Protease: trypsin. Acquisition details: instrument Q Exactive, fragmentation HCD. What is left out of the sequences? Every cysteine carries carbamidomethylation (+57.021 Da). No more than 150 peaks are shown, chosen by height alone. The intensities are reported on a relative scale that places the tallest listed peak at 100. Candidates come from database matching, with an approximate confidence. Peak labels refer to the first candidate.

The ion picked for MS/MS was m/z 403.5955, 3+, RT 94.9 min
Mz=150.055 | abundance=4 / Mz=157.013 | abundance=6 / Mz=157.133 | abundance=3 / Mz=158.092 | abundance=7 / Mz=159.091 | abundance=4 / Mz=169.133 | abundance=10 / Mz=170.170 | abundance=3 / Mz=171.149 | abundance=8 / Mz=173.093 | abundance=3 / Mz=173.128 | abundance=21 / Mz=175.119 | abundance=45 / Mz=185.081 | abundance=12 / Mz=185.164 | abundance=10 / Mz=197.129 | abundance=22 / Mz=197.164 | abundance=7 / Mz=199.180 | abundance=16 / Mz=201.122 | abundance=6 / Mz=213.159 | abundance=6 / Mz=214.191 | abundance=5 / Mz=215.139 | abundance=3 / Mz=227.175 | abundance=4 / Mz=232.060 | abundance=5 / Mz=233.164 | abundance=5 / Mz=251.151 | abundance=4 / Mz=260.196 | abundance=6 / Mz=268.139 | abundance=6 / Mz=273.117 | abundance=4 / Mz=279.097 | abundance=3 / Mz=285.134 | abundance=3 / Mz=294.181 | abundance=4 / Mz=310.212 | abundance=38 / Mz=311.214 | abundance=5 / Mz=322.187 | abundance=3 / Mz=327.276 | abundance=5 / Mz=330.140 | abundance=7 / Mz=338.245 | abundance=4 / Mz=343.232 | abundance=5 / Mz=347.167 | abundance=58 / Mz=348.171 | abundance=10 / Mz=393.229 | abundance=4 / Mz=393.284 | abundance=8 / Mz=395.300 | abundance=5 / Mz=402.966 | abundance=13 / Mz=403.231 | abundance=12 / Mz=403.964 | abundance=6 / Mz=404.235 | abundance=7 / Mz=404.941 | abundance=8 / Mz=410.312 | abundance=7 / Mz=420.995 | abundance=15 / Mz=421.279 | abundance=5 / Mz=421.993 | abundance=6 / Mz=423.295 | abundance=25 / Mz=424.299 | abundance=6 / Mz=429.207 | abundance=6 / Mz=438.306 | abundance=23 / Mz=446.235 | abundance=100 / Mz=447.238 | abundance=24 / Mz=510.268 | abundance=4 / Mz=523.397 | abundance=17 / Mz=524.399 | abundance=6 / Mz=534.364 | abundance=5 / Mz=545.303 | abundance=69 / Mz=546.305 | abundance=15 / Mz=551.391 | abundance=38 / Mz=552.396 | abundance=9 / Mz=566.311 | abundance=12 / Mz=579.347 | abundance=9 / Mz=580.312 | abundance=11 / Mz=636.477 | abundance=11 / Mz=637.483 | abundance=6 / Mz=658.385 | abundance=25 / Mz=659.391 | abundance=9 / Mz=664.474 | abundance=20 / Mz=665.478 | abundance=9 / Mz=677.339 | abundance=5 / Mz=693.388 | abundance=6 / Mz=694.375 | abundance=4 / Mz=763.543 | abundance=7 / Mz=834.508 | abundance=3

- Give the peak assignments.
  175.119 y1, 347.167 y3, 446.235 y4, 545.303 y5, 658.385 y6, 438.306 b4, 551.391 b5, 664.474 b6, 763.543 b7, 158.092 y1-NH3, 273.117 y2-NH3, 330.140 y3-NH3, 429.207 y4-NH3, 421.279 b4-NH3, 534.364 b5-NH3, 423.295 b8-NH3++, 214.191 a2, 410.312 a4, 523.397 a5, 636.477 a6, 169.133 internal-PV-CO, 185.164 internal-VI-CO, 197.129 internal-PV, 199.180 internal-IL-CO, 213.159 internal-VI, 227.175 internal-IL, 310.212 internal-IPV, 311.214 internal-IPV 13C, 348.171 y3 13C, 447.238 y4 13C, 524.399 a5 13C, 546.305 y5 13C, 552.396 b5 13C, 637.483 a6 13C, 659.391 y6 13C, 665.478 b6 13C

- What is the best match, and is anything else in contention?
  1. KIPVILVVGDR (almost certain)

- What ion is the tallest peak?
  That's y4 at m/z 446.235, in other words the last 4 residues (VGDR), charge 1+.

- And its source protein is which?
  Threonine--tRNA ligase (thrS, O67583), residues 591 to 601.